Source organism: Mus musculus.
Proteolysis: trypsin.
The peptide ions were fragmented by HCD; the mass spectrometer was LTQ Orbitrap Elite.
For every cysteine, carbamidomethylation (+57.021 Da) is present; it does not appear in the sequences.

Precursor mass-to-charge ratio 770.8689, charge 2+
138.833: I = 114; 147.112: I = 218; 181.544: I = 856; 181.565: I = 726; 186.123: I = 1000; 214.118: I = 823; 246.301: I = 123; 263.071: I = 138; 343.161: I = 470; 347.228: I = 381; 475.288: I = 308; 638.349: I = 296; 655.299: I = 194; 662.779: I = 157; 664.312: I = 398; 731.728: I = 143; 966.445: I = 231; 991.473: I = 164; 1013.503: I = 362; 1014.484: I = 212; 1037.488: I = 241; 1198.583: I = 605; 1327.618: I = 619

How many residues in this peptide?
13 residues in total.

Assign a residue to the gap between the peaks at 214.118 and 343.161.
The spacing comes out at 129.043. That corresponds to glutamate (E), residue mass 129.043.

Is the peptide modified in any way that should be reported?
Yes. To be listed: oxidation on M7.

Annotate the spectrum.
147.112 y1 | 347.228 y3 | 475.288 y4 | 638.349 y5 | 1013.503 y8 | 1198.583 y10 | 1327.618 y11 | 664.312 y11++ | 214.118 b2 | 343.161 b3 | 186.123 a2 | 263.071 internal-DM[Oxidation]

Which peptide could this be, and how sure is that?
NVEGQDM[Oxidation]LYQSLK (prob. 99%)

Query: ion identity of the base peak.
The peak at m/z 186.123 is a2: the first 2 residues (NV), charge 1+, minus CO.

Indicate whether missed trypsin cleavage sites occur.
No missed sites.